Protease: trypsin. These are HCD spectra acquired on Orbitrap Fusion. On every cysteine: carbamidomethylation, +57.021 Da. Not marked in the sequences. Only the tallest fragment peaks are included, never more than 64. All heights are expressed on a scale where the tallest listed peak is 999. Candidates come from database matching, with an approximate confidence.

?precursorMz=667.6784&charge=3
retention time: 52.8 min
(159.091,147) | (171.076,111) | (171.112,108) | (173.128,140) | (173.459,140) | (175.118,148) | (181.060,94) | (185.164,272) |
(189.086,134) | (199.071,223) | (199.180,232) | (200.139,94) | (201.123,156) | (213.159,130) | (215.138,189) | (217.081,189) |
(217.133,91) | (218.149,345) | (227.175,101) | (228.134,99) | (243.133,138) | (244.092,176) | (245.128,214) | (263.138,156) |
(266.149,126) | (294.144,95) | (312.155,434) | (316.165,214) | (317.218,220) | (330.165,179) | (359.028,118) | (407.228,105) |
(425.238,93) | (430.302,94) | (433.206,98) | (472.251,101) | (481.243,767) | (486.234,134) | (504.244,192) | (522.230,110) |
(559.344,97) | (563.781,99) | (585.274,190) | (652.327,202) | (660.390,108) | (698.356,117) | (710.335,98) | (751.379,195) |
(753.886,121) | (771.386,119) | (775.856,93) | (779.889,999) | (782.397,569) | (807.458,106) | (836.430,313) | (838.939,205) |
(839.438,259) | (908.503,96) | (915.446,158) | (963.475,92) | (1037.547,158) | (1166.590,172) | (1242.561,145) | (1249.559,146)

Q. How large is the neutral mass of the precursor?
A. 2000.013 Da; that is (m/z − 1.00728) times 3.

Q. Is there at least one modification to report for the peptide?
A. No, there is none to report.

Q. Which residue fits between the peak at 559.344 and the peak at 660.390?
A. A difference of 101.046 is observed; it matches threonine (T), residue mass 101.048.

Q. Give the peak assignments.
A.
218.149: y2+ +AK
317.218: y3+ +V
430.302: y4+ +I
559.344: y5+ +E
660.390: y6+ +T
807.458: y7+ +F
908.503: y8+ +T
1037.547: y9+ +E
1166.590: y10+ +E
652.327: y11++ +H
751.379: y13++ +PT
779.889: y14++ +G
836.430: y15++ +L
217.081: b2+ +ES
330.165: b3+ +L
200.139: y2-H2O+
201.123: y2-NH3+
199.071: b2-H2O+
312.155: b3-H2O+
425.238: b4-H2O+
189.086: a2+

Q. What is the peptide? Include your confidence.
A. ESLLGPTHEETFTEIVAK
Estimated probability: 99%

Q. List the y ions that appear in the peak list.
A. y2, y3, y4, y5, y6, y7, y8, y9, y10, y11, y13, y14 and y15.